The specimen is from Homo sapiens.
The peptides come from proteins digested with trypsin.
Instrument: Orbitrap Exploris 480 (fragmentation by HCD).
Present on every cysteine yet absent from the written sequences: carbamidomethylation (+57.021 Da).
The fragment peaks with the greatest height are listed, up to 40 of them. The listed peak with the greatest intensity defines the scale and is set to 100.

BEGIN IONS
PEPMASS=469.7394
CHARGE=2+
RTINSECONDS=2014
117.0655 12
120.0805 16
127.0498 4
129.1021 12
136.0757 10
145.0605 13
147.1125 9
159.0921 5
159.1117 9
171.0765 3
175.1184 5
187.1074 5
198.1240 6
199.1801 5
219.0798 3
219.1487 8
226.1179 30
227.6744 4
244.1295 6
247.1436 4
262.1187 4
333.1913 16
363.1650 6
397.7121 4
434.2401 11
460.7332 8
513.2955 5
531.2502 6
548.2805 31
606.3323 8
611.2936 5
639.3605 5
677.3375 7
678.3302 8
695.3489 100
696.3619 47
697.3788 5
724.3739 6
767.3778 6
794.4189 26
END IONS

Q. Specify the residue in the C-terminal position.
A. K, lysine.

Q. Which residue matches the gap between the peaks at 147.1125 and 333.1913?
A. A residue mass of 186.0793, that of tryptophan (W), matches the observed gap of 186.0788.

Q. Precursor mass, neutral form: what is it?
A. Result 937.464 Da; calc: (m/z − 1.00728) × 2.

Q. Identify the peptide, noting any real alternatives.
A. GSVFNTWK (0.99)

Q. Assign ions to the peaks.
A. 117.0655 a2, 120.0805 immonium F, 127.0498 b2-H2O, 129.1021 y1-H2O, 145.0605 b2, 147.1125 y1, 159.0921 immonium W, 159.1117 int(SV-CO), 187.1074 int(SV), 219.1487 int(VF-CO), 226.1179 b3-H2O, 244.1295 b3, 247.1436 int(VF), 262.1187 int(FN), 333.1913 y2, 363.1650 int(FNT), 397.7121 y6^2, 434.2401 y3, 460.7332 prec-H2O^2, 531.2502 y4-NH3, 548.2805 y4, 677.3375 y5-H2O, 695.3489 y5, 794.4189 y6

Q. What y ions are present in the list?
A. y1, y2, y3, y4, y5 and y6.

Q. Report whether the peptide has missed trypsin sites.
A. Zero.

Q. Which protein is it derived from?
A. Pleckstrin (PLEK, P08567), residues 15 to 22.

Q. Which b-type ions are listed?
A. b2 and b3.